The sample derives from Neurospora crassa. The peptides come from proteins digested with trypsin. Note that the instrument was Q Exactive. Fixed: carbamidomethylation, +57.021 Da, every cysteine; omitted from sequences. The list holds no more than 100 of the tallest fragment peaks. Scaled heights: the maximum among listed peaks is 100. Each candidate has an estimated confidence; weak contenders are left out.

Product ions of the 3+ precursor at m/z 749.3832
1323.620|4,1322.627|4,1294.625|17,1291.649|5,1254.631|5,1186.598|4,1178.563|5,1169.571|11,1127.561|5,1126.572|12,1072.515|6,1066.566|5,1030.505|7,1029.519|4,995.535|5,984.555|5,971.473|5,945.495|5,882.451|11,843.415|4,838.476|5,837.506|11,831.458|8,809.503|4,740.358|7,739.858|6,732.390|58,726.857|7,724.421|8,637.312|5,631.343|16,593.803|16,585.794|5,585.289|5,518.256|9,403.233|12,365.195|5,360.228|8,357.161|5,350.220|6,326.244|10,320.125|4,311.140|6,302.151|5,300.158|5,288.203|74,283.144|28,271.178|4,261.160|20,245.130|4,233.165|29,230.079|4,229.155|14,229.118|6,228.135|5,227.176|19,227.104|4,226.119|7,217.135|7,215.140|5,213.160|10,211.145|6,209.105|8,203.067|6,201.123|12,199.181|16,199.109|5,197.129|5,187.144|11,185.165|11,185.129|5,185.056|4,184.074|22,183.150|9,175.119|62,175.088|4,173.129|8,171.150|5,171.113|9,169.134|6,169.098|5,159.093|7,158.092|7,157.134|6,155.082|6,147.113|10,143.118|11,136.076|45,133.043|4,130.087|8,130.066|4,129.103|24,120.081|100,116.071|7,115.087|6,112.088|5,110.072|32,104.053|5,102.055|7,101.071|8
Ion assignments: H immonium 110.072; R-17 immonium 112.088; F immonium 120.081; GL-28 internal 143.118; y1-17 158.092; GL internal 171.113; VT-28 internal 173.129; y1 175.119; SD-18 internal 185.056; LV-28 internal 185.165; TL-28 internal 187.144; TL-18 internal 197.129; VT internal 201.123; SD internal 203.067; LV internal 213.160; TL internal 215.140; GGL internal 228.135; LD internal 229.118; DN internal 230.079; a2 233.165; b2 261.160; y2-17 271.178; y2 288.203; LVL internal 326.244; VLH internal 350.220; b3 360.228; LHGG internal 365.195; y3 403.233; y4 518.256; y5 631.343; b7 724.421; y6 732.390; a8 809.503; y7 831.458; b8 837.506; y8 945.495; b18-17^2 971.473; b9 984.555
Candidate peptides: {"FLVLHGGLFSDDNVTLDDIR": "firm, 99%"}
Chemical formula: C101H156N26O32 | Calculated monoisotopic mass: 2245.1379 Da | Precursor mass error: -4.5 ppm | Bonds covered: 13 of 19 | Protein match: Serine/threonine-protein phosphatase (ppt-1, Q1K4R9) | Location: 327-346 | Observed mass: 2245.128 Da